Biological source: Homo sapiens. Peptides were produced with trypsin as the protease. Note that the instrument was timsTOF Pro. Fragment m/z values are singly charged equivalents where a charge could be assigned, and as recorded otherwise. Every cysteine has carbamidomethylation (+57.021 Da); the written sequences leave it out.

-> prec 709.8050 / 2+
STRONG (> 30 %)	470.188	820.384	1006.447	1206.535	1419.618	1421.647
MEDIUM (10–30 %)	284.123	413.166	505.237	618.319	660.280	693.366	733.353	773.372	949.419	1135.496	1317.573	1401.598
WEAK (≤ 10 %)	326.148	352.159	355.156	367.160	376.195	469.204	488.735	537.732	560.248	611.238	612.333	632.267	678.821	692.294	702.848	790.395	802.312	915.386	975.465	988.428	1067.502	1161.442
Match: (+26)-ADAEGESDLENSR [very likely]
Calculated mass: 1417.5957 Da
Explained intensity: 54%
Bond coverage: 9 of 12
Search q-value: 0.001
Protein: Talin-1 (TLN1, Q9Y490)
Organism: Homo sapiens
Neutral mass: 1417.595 Da
Order taken from the database: A1-D2, N11-R13
Ion assignments:
376.195 y3
505.237 y4
618.319 y5
733.353 y6
820.384 y7
949.419 y8
1006.447 y9
1135.496 y10
1206.535 y11
284.123 b3
413.166 b4
470.188 b5
988.428 y9-H2O